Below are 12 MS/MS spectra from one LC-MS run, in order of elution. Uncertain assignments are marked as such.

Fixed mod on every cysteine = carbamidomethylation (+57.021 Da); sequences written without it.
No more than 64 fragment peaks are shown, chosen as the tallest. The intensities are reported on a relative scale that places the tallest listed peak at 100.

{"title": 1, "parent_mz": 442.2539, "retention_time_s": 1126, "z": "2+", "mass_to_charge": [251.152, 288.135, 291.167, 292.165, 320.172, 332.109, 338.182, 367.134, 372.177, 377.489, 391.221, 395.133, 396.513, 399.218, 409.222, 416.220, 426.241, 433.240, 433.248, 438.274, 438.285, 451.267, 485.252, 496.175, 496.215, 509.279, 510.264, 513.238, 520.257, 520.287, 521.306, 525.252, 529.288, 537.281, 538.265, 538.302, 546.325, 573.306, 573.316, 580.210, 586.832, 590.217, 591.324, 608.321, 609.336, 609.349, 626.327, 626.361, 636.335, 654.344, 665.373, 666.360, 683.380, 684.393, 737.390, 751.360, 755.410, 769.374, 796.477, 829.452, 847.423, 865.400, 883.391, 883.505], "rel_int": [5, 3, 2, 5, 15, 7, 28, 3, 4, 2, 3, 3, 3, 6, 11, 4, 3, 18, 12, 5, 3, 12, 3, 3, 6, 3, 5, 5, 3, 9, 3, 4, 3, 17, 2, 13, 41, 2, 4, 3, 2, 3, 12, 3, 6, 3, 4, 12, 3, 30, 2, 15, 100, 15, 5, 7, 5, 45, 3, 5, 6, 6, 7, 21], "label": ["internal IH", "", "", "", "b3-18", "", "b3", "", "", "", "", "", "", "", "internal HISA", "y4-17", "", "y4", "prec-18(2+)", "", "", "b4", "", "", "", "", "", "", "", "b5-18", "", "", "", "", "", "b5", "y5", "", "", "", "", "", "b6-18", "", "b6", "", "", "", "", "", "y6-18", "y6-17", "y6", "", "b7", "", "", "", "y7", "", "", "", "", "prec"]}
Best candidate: SIHISAQK
Probability correct: 99%
Mods: none
Calculated mass: 882.4923 Da
Precursor error: +1.1 ppm
Bonds covered: 7 of 7
Species: Chryseobacterium nematophagum
Order taken from the database: none

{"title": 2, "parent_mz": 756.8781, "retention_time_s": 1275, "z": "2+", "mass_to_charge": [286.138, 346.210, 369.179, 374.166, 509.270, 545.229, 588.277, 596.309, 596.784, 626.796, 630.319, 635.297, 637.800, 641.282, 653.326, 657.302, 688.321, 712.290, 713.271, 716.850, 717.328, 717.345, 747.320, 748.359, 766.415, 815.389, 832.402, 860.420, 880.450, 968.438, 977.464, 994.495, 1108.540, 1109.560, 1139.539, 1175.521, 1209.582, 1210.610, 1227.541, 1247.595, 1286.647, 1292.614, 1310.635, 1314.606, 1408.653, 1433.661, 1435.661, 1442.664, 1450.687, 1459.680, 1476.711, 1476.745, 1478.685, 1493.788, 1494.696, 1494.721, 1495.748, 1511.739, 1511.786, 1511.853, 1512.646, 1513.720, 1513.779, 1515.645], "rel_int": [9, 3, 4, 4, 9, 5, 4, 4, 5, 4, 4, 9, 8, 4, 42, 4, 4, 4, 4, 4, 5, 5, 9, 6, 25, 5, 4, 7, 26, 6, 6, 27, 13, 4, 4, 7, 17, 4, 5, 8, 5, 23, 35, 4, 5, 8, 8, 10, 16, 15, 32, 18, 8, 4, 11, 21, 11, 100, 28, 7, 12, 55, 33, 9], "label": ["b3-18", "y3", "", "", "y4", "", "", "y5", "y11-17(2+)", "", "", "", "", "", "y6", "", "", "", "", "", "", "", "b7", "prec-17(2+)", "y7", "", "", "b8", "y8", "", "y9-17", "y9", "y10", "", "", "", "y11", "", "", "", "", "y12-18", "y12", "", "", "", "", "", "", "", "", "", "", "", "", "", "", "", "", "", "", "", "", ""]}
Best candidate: TTTTNNNLGSYQAK
Probability correct: 90%
Mods: none
Calculated mass: 1511.7216 Da
Precursor error: +13.2 ppm
Bonds covered: 10 of 13
Species: Chryseobacterium nematophagum
Order taken from the database: Q12-K14

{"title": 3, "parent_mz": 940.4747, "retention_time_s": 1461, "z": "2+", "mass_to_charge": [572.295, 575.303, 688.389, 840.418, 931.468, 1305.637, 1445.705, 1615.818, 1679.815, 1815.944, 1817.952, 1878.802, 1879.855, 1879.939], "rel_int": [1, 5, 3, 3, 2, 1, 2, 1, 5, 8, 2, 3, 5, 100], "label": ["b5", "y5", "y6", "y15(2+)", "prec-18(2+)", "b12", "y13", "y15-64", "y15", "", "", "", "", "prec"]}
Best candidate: VTPHHGGM(ox)PYVLPTETK
Probability correct: 90%
Mods: oxidation on M8
Calculated mass: 1878.9298 Da
Precursor error: +2.7 ppm
Bonds covered: 5 of 16
Species: Chryseobacterium nematophagum
Order taken from the database: V1-T2, P3-H4, G6-V11, P13-K17

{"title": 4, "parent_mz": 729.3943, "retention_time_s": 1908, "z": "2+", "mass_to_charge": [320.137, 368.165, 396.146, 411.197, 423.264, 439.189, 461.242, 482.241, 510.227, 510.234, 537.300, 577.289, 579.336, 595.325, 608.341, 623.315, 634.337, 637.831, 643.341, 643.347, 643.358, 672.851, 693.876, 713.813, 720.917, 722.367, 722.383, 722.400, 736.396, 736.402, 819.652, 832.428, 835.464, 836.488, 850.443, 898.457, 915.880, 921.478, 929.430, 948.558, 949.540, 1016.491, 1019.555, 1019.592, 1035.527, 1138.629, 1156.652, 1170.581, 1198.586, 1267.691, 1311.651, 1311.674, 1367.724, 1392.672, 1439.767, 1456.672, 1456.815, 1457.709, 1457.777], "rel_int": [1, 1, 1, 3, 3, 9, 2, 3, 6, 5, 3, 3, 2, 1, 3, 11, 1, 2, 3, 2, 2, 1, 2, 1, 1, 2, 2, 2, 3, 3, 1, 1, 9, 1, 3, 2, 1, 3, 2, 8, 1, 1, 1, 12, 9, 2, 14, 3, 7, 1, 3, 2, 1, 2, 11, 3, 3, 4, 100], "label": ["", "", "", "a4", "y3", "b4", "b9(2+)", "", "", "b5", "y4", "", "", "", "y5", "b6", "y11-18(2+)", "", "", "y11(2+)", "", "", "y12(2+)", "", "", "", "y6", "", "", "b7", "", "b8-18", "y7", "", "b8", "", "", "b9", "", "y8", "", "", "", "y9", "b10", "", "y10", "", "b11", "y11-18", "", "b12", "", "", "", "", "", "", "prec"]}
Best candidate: ATEHAILNANYLK
Probability correct: 99%
Mods: none
Calculated mass: 1456.7674 Da
Precursor error: +4.5 ppm
Bonds covered: 12 of 12
Species: Chryseobacterium nematophagum
Order taken from the database: none

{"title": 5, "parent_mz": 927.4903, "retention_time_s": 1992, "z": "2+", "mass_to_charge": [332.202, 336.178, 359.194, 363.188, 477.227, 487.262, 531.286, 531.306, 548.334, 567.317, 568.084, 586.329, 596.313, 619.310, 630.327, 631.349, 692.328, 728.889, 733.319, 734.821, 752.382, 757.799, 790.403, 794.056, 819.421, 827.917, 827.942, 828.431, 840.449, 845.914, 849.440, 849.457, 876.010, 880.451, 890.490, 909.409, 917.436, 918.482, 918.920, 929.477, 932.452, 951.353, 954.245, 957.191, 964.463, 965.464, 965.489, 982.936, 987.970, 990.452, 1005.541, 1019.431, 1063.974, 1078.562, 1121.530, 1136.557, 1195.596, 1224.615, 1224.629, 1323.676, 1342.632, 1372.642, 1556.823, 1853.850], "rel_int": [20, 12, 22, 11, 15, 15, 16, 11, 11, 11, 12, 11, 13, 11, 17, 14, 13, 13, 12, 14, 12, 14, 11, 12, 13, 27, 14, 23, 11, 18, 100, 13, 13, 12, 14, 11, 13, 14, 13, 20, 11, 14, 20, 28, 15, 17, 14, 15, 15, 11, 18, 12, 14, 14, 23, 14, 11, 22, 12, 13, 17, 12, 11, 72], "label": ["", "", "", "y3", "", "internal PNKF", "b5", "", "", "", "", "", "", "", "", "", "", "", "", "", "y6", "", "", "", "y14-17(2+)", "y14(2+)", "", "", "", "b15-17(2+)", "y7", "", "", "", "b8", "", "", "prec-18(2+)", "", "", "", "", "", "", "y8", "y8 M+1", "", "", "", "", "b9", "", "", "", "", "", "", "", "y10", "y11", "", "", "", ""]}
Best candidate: AKTTEVFLDPNKFSEK
Probability correct: 90%
Mods: none
Calculated mass: 1852.9571 Da
Precursor error: +4.8 ppm
Bonds covered: 7 of 15
Order taken from the database: A1-K2, T3-E5, F7-L8, N11-F13, S14-K16

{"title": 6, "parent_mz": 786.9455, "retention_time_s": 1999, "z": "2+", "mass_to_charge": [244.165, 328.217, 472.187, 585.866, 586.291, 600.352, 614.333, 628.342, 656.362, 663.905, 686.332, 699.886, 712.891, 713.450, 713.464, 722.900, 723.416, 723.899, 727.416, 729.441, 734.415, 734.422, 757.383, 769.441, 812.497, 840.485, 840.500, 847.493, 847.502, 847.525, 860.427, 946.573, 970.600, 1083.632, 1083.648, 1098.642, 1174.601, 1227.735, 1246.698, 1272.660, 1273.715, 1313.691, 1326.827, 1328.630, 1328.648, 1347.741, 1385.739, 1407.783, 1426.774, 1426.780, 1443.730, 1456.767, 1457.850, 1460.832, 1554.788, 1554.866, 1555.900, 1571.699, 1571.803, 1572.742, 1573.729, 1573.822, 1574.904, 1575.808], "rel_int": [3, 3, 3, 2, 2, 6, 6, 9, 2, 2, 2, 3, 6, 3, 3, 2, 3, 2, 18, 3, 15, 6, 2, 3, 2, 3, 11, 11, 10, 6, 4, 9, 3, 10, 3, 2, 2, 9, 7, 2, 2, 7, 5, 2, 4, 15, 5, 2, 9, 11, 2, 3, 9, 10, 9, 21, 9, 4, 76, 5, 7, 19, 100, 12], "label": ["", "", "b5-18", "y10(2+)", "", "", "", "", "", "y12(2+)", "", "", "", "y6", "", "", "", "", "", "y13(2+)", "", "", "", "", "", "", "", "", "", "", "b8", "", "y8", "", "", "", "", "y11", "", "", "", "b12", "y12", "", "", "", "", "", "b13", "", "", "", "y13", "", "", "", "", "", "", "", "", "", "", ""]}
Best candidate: DMVGSITRPVKELK
Probability correct: 90%
Mods: none
Calculated mass: 1571.8705 Da
Precursor error: +3.8 ppm
Bonds covered: 8 of 13
Species: Chryseobacterium nematophagum
Order taken from the database: S5-I6, T7-R8, P9-E12

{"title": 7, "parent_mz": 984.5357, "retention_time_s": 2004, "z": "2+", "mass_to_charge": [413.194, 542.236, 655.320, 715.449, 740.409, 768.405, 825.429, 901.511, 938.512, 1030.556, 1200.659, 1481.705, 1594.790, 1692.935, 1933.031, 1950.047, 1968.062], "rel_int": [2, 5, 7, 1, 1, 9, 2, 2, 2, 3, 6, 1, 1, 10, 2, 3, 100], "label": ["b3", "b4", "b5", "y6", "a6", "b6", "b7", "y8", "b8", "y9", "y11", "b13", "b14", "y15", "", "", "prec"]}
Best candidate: FQHELIGIEGENNLVKK
Probability correct: 99%
Mods: none
Calculated mass: 1967.0476 Da
Precursor error: +4.7 ppm
Bonds covered: 11 of 16
Species: Chryseobacterium nematophagum
Order taken from the database: F1-Q2, G10-E11, V15-K17

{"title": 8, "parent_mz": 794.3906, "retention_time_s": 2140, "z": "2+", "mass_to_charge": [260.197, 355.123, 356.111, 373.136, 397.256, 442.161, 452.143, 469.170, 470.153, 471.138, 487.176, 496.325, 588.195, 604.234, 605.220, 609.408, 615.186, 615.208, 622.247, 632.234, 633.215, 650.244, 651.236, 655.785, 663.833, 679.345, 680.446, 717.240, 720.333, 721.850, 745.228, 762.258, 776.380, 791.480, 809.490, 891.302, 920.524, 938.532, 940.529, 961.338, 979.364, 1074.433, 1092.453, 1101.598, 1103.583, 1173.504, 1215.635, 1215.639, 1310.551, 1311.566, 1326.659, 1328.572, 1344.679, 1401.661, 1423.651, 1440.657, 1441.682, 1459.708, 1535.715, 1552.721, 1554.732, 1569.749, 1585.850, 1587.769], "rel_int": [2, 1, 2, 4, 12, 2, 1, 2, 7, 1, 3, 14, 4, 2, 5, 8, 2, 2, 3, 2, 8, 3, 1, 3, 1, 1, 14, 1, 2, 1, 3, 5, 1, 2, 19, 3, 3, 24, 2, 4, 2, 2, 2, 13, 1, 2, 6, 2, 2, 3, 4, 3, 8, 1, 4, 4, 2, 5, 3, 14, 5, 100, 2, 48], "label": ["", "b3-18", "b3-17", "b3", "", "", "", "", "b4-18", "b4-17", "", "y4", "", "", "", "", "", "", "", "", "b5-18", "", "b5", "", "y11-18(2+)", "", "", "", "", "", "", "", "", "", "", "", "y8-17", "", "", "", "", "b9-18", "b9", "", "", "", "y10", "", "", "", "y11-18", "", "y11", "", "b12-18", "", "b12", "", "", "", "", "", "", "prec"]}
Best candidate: ENEDYNEVVIHVK
Probability correct: 85%
Mods: none
Calculated mass: 1586.7577 Da
Precursor error: +5.7 ppm
Bonds covered: 5 of 12
Species: Chryseobacterium nematophagum
Order taken from the database: E1-N2, D4-Y5, N6-V9, I10-V12

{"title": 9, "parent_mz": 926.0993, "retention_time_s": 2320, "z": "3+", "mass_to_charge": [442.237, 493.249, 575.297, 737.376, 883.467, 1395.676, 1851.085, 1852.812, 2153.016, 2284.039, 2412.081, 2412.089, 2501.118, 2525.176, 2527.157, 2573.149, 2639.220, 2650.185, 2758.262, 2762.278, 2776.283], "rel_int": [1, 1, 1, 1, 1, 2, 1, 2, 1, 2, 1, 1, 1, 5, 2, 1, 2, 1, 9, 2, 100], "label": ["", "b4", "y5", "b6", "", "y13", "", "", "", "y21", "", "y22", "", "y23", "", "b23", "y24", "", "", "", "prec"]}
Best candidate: HNLQMIDALDDDGNLNDHGLHYAGK
Probability correct: 90%
Mods: none
Calculated mass: 2775.2671 Da
Precursor error: +3.2 ppm
Bonds covered: 8 of 24
Species: Chryseobacterium nematophagum
Order taken from the database: M5-I6, D7-D12, G13-L20, H21-A23, G24-K25

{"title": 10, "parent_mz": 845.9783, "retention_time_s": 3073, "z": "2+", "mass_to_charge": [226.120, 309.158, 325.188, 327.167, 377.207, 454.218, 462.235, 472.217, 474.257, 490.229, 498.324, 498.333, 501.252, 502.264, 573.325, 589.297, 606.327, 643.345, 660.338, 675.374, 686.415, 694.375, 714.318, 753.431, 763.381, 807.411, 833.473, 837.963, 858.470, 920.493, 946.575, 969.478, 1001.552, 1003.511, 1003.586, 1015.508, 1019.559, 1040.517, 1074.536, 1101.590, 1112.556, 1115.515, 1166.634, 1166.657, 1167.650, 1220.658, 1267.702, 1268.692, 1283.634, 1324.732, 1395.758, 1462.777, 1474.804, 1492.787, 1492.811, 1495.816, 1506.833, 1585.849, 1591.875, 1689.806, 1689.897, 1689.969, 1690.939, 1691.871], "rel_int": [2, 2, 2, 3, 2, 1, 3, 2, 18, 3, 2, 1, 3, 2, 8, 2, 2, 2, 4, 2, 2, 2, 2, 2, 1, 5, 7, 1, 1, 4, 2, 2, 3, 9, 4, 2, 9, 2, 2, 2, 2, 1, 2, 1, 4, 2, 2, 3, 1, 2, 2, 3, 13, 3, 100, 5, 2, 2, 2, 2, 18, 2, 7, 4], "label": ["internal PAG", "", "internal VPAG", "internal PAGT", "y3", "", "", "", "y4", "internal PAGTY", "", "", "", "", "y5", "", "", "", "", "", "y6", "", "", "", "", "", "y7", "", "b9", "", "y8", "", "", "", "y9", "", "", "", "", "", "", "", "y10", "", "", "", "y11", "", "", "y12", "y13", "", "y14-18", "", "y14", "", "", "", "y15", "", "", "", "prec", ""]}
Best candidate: VVPAGTYGLFIVPTEK
Probability correct: 99%
Mods: none
Calculated mass: 1689.9342 Da
Precursor error: +4.7 ppm
Bonds covered: 13 of 15
Order taken from the database: T14-K16

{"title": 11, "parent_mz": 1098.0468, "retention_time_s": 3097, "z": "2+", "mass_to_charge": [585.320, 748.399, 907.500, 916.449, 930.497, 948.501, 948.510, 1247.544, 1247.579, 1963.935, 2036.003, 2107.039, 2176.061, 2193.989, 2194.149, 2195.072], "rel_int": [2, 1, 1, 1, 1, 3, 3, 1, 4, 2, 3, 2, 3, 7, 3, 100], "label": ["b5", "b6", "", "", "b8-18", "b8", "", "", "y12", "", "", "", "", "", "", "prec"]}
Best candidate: KEVDIYSIPEGWMGLDAGSK
Probability correct: 60%

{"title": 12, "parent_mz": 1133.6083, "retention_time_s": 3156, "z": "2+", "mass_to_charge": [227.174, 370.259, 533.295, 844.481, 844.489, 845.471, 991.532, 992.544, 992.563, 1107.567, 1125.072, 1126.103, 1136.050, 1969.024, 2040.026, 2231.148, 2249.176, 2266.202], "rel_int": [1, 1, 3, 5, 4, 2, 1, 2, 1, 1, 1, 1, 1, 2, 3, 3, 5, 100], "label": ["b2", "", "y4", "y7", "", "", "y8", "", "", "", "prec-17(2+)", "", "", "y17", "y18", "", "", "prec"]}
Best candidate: LLAANTSTFENLFPTIEKEK
Probability correct: 90%
Mods: none
Calculated mass: 2265.1893 Da
Precursor error: +5.6 ppm
Bonds covered: 5 of 19
Species: Chryseobacterium nematophagum
Order taken from the database: A4-L12, P14-I16, E17-K20

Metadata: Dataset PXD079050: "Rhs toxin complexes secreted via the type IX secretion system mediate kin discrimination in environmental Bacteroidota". Biological source: Chryseobacterium nematophagum. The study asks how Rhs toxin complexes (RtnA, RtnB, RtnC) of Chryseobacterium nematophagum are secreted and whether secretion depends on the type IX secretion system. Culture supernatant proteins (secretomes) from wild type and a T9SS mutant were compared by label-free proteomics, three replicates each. Conditions of this sample: material: culture supernatant (secreted proteins); time: overnight culture; extract: TCA precipitation. Protease used: trypsin. Which instrument? timsTOF HT.